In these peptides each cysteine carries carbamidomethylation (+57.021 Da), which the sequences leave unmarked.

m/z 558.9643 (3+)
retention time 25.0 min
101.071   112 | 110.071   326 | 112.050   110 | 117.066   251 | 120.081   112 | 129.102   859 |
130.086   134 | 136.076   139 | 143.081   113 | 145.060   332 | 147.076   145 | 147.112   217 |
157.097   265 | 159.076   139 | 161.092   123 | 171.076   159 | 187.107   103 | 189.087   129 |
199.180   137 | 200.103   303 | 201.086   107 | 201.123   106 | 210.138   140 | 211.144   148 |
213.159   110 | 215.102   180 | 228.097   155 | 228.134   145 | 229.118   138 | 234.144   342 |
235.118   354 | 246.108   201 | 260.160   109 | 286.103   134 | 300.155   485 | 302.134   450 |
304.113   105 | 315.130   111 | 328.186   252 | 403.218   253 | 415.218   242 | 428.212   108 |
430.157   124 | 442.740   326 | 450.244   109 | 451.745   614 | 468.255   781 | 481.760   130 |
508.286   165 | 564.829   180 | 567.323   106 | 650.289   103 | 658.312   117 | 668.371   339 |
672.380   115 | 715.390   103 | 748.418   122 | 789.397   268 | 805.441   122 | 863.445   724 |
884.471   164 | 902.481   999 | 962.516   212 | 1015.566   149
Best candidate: SGTSDVILPHTVPHSK
How sure: 99%
Other possibilities: none in contention
Modifications: none
Precursor mass error: -1.6 ppm
Backbone bonds with an ion: 11 of 15
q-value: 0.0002
From protein: DELTA-actitoxin-Afr1c (A0A515MEN7)
Measured neutral mass: 1673.871 Da
Residues the ladder does not order: S1-G2, S4-V6, P13-H14
Annotation: 110.071 -> H immonium; 117.066 -> a2; 129.102 -> y1-18; 130.086 -> y1-17; 145.060 -> b2; 147.112 -> y1; 159.076 -> int. GT; 161.092 -> int. TS-28; 171.076 -> int. TS-18; 187.107 -> int. DV-28; 189.087 -> int. TS; 201.123 -> int. TV; 211.144 -> int. LP; 213.159 -> int. VI; 215.102 -> int. DV; 228.097 -> b3-18; 234.144 -> y2; 235.118 -> int. PH; 246.108 -> b3; 286.103 -> int. TSD-18; 302.134 -> int. SDV; 304.113 -> int. TSD; 315.130 -> b4-18; 328.186 -> int. DVI; 403.218 -> y7^2+; 415.218 -> int. SDVI; 430.157 -> b5-18; 442.740 -> y8-18^2+; 450.244 -> y4-18; 451.745 -> y8^2+; 468.255 -> y4; 508.286 -> y9^2+; 564.829 -> y10^2+; 567.323 -> y5; 668.371 -> y6; 715.390 -> y13^2+; 884.471 -> y8-18; 902.481 -> y8; 1015.566 -> y9

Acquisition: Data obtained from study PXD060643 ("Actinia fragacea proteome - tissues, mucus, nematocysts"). Sample organism: Actinia fragacea. Experimental condition: extract: SDT buffer protein extract, trypsin digest. The enzyme used for digestion was trypsin. Which instrument? Q Exactive HF.